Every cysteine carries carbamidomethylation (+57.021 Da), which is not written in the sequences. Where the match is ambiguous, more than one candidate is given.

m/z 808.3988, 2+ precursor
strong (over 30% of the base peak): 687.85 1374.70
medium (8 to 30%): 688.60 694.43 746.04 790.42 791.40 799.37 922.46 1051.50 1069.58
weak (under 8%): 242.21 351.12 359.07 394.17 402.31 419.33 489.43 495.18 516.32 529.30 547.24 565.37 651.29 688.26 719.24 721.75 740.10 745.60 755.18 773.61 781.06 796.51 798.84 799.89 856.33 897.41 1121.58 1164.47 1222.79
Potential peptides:
1) LQPLLENPSETSCK [90%]
Chemical formula: C68H114N18O25S; Calculated mass: 1614.7923 Da; Precursor error: -5.7 ppm; Intensity explained: 73%; Backbone bonds with an ion: 6 of 13; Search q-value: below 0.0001; Protein match: Pectinesterase inhibitor domain-containing protein (AB1Y20_000800, A0AB34KB49); Residues: 77-90; Taxon: Prymnesium parvum; Precursor neutral mass: 1614.783 Da
What each peak is: 394.17 [y3] | 495.18 [y4] | 922.46 [y8] | 1051.50 [y9] | 1164.47 [y10] | 1374.70 [y12] | 687.85 [y12(2+)] | 242.21 [b2] | 565.37 [b5] | 694.43 [b6] | 1121.58 [b10] | 1222.79 [b11] | 547.24 [b5-H2O] | 790.42 [b7-H2O or y7-H2O] | 791.40 [b7-NH3 or y7-NH3] | 799.37 [parent-H2O(2+)]

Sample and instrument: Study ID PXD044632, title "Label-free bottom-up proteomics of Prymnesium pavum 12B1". The sample is from Prymnesium parvum. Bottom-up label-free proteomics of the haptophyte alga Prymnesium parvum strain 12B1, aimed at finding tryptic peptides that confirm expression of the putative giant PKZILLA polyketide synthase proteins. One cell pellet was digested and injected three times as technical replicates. Sample details: strain: 12B1; material: lyophilized cell pellet; extract: tryptic peptides (urea/SDS lysate). Digested with trypsin. The spectra come from Orbitrap Fusion, and fragmentation was by CID. Expect fragment mass errors of up to 0.5 m/z.